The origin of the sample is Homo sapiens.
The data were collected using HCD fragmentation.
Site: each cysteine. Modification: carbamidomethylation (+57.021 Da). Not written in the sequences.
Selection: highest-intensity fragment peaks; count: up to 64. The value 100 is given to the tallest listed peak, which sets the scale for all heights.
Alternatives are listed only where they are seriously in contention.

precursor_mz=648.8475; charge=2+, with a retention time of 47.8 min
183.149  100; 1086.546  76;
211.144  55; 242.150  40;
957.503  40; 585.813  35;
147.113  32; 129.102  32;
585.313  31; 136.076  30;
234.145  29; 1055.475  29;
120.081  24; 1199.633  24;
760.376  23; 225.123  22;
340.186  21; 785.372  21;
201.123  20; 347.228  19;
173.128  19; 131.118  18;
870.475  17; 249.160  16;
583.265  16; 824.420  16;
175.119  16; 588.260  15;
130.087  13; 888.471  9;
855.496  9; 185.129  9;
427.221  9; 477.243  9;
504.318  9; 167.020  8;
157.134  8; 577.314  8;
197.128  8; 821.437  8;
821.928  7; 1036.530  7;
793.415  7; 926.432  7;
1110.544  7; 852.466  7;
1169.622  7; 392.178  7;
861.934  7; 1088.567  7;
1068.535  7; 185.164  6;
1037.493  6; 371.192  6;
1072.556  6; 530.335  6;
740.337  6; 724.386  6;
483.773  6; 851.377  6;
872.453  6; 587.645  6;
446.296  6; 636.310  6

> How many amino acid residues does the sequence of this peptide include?
A total of 11 residues.

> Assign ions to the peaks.
y1+ at 147.113; y2+ at 234.145; y3+ at 347.228; y4+ at 446.296; y7+ at 870.475; y8+ at 957.503; y9+ at 1086.546; y10+ at 1199.633; b2+ at 211.144; b3+ at 340.186; b4+ at 427.221; y1-H2O+ at 129.102; y1-NH3+ at 130.087; y7-H2O+ at 852.466; y9-H2O+ at 1068.535; a2+ at 183.149; LS-CO internal at 173.128; LS internal at 201.123; F immonium at 120.081; Y immonium at 136.076

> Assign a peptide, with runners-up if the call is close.
PLESFNYVLSK
Reliability: 99%

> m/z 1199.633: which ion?
Ion y10+ is the peak at m/z 1199.633: the last 10 residues (LESFNYVLSK), charge 1+.

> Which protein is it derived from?
DNA excision repair protein ERCC-6-like (ERCC6L, Q2NKX8), residues 861 to 871.

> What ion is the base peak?
The identity of the m/z 183.149 peak is a2+: the first 2 residues (PL), charge 1+, minus CO.

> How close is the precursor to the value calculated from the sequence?
That is an error of +3.3 ppm, since the calculated m/z is 648.8454.